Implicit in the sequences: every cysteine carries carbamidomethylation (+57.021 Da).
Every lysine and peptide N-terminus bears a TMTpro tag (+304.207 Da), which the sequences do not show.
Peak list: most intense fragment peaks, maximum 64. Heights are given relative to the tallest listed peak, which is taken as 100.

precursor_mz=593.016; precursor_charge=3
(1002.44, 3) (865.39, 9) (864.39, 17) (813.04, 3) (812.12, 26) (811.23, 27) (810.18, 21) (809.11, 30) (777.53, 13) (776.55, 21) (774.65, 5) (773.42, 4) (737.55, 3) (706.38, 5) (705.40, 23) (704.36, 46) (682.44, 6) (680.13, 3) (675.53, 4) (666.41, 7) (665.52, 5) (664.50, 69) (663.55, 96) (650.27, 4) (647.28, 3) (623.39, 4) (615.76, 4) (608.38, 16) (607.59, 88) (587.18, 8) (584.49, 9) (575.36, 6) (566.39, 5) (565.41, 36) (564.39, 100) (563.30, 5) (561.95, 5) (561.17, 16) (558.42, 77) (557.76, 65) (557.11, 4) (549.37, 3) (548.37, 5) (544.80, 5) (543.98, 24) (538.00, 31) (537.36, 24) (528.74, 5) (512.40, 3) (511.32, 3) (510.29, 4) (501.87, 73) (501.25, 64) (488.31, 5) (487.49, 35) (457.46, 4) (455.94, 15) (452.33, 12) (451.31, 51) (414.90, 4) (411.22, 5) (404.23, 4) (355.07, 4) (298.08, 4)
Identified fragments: 451.31 is y1 +K | 564.39 is y2 +L | 663.55 is y3 +V | 776.55 is y4 +L | 457.46 is y5^2+ +H | 537.36 is y6^2+ +C | 623.39 is y8^2+ +GD | 404.23 is b1 +V | 704.36 is b4 +QGD | 864.39 is b5 +C | 501.25 is b6^2+ +H | 557.76 is b7^2+ +L | 607.59 is b8^2+ +V | 452.33 is y1 13C | 565.41 is y2 13C | 705.40 is b4 13C | 777.53 is y4 13C | 865.39 is b5 13C
First choice: VQGDCHLVLK
Probability: 99%
Lower-ranked matches: nothing close
Chemical formula: C66[13C]14H135N17[15N]4O21S
Bonds covered: 8 of 9
Protein match: BAI1-associated protein 3 (Baiap3, A0ABK0LCH6)
Position in protein: 339-348
Measured neutral mass: 1776.026 Da

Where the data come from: Material from Rattus norvegicus was analysed. Sample conditions: strain: Sprague Dawley; material: supraoptic nucleus (neuronal cell bodies); group: treatments mixed within TMT plex: control and 48 h water deprivation; fraction: 13. The protease used was trypsin. Spectra were recorded on Orbitrap Fusion Lumos using CID fragmentation. Fragment tolerance: 0.5 m/z.